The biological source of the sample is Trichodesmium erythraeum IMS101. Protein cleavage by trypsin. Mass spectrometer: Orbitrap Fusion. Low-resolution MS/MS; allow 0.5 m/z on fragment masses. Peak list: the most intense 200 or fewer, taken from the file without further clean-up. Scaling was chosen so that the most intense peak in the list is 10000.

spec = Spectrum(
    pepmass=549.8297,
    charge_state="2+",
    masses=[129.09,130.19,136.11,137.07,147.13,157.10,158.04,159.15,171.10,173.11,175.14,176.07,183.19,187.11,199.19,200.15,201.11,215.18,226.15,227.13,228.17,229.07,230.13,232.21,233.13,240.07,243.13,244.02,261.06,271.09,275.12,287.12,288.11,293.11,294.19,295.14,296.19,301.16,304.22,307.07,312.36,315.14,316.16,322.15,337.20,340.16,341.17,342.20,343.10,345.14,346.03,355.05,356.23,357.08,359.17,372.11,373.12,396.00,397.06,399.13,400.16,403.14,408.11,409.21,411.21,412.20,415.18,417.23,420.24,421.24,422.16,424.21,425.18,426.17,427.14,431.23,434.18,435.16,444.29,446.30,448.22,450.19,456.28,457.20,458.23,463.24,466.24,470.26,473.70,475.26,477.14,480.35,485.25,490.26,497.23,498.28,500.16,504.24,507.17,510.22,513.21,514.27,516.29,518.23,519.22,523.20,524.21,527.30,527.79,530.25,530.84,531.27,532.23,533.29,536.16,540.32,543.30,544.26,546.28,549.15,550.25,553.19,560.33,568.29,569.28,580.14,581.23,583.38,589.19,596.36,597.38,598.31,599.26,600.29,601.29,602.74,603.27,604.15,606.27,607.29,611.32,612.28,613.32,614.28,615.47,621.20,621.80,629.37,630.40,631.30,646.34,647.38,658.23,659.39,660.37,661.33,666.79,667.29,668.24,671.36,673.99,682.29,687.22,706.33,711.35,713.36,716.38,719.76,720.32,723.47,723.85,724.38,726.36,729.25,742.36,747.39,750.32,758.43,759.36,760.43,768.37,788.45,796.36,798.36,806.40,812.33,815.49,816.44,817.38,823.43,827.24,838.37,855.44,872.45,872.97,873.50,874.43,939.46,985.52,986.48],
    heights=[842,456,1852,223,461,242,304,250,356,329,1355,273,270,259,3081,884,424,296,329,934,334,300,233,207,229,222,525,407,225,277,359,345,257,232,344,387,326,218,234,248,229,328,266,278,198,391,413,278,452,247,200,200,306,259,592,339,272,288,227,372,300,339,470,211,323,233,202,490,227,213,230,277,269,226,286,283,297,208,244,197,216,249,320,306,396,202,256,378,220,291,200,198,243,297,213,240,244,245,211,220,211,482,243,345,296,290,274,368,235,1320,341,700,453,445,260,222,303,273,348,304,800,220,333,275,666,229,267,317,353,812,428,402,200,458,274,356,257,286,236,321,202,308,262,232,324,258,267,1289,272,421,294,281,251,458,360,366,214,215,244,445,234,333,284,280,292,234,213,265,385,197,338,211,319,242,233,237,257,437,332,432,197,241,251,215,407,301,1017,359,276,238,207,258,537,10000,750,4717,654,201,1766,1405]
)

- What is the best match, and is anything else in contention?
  {"ILGGEVLLER": 0.99}

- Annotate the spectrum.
  175.14 = y1; 199.19 = a2; 227.13 = b2; 304.22 = y2; 341.17 = b4; 417.23 = y3; 470.26 = b5; 530.25 = y4; 569.28 = b6; 629.37 = y5; 630.40 = y5 13C; 758.43 = y6; 815.49 = y7; 816.44 = y7 13C; 872.45 = y8; 985.52 = y9; 986.48 = y9 13C